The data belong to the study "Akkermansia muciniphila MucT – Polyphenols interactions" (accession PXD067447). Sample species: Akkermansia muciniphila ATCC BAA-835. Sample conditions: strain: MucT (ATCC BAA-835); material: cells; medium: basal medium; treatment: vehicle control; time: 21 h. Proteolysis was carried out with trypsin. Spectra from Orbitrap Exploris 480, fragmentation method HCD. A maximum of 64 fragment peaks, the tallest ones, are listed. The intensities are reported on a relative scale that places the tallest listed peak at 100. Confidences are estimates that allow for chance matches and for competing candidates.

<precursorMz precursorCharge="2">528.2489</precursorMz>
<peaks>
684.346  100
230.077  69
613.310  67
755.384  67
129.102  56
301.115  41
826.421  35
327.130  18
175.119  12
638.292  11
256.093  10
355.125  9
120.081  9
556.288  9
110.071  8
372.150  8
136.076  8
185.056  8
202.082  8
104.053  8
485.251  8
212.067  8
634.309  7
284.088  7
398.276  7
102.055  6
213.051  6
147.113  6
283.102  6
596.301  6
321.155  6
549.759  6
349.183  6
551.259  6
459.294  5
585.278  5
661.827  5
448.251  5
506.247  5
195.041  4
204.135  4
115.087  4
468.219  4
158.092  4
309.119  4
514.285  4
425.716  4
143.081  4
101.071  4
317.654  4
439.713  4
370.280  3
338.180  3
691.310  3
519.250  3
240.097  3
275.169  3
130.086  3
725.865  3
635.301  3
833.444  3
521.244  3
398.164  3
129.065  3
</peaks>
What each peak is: y1 +R (175.119); y2 +Y (338.180); y3 +F (485.251); y4 +A (556.288); y5 +G (613.310); y6 +A (684.346); y7 +A (755.384); y8 +A (826.421); b2 +DN (230.077); b3 +A (301.115); b4 +A (372.150); y1-NH3 (158.092); y2-NH3 (321.155); b2-H2O (212.067); b2-NH3 (213.051); b3-H2O (283.102); b3-NH3 (284.088); b4-NH3 (355.125); a2 (202.082); int. AG-CO (101.071); int. AA-CO (115.087); int. AG (129.065); int. AA (143.081); imm(F) (120.081); imm(Y) (136.076)
Proposed peptide: DNAAAGAFYR
Certainty: 0.99
PTMs: none
Monoisotopic mass: 1054.4832 Da
Precursor mass error: +0.0 ppm
Cleavages seen: 8 of 9
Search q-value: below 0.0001
Species: Akkermansia muciniphila
Neutral mass: 1054.483 Da
Order not shown by the fragments: D1-N2